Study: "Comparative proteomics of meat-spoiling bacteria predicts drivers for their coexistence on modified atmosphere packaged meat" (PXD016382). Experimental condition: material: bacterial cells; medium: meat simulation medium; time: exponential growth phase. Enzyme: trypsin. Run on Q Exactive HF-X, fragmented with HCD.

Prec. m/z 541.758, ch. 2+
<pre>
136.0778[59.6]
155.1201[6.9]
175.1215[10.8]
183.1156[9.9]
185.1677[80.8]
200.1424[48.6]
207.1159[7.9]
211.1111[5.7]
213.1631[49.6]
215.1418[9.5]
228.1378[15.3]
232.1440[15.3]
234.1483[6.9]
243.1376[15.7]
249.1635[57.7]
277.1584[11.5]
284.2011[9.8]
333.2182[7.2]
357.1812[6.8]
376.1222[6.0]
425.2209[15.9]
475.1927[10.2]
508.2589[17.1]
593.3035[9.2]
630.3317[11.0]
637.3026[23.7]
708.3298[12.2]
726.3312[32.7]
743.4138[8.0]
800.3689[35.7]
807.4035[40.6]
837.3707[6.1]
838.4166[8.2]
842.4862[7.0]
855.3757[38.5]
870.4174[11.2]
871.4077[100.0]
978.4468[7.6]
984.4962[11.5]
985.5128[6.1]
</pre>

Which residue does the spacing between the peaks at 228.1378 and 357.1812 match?
The gap equals 129.0434 and corresponds to glutamate (E), which has a residue mass of 129.0426.

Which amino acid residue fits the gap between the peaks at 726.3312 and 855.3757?
The separation is 129.0445, consistent with glutamate (E) at residue mass 129.0426.

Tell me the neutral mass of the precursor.
Using (m/z − 1.00728) × 2, the mass is 1081.501 Da.

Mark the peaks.
136.0778,imm(Y)
175.1215,y1
200.1424,a2
211.1111,b2-NH3
228.1378,b2
357.1812,b3
425.2209,y3
726.3312,y5
837.3707,y6-H2O
855.3757,y6

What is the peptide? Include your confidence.
NLEWDSYR
Chance of being right: 98%
Probable co-eluting peptide: VLAYEFEGR/2 at m/z 542.29, with b2 213.1631, y2 232.1440, b3 284.2011, y4 508.2589, y5 637.3026, y6 800.3689, y7 871.4077, y8 984.4962